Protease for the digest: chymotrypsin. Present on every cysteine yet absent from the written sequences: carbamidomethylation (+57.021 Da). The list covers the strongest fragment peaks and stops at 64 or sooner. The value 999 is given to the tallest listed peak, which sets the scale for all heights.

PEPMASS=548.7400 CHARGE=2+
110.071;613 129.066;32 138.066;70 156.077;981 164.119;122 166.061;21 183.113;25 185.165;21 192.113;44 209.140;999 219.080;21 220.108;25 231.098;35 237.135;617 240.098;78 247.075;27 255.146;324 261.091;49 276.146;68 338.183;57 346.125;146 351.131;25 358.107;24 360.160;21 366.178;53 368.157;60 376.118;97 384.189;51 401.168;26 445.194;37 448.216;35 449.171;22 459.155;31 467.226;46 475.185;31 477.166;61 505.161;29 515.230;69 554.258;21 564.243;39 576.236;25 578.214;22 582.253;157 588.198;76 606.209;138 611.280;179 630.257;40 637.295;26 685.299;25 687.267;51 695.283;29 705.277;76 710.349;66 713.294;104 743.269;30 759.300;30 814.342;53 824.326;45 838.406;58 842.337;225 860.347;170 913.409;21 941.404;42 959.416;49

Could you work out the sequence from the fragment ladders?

The precursor has m/z 548.7400 and charge 2+, which gives a neutral mass of 1095.465 Da.

Here is the y series, read from the C-terminus and starting from water plus a proton (19.018):
y1 156.077: +137.059 = H
y2 255.146: +99.069 = V
y3 384.189: +129.043 = E
y4 515.230: +131.041 = M
y5 630.257: +115.027 = D
y6 759.300: +129.043 = E
y7 860.347: +101.047 = T
y8 959.416: +99.069 = V
Step from the final y ion to the whole peptide (MH+): 137.06 = H

Start at 1.007 (a proton) and follow the b series from the N-terminus:
b2 237.135: +236.128 = a gap that could be H + V
b3 338.183: +101.048 = T
b4 467.226: +129.043 = E
b5 582.253: +115.027 = D
b6 713.294: +131.041 = M
b7 842.337: +129.043 = E
b8 941.404: +99.067 = V
Remainder from the last b ion to MH+ minus water: 137.06 = H

The matching peptide is HVTEDMEVH; 1095.466 Da is its calculated mass.

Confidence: 0.99
Ions assigned:
156.077 → y1+
255.146 → y2+
384.189 → y3+
515.230 → y4+
630.257 → y5+
759.300 → y6+
860.347 → y7+
959.416 → y8+
237.135 → b2+
338.183 → b3+
467.226 → b4+
582.253 → b5+
713.294 → b6+
842.337 → b7+
941.404 → b8+
138.066 → y1-H2O+
366.178 → y3-H2O+
564.243 → b5-H2O+
695.283 → b6-H2O+
824.326 → b7-H2O+
209.140 → a2+
554.258 → a5+
685.299 → a6+
814.342 → a7+
913.409 → a8+
219.080 → internal-DM-CO
231.098 → internal-TE
247.075 → internal-DM
261.091 → internal-ME
346.125 → internal-TED
358.107 → internal-EDM-H2O
360.160 → internal-MEV
376.118 → internal-EDM
445.194 → internal-VTED
475.185 → internal-DMEV
477.166 → internal-TEDM
505.161 → internal-EDME
110.071 → immonium H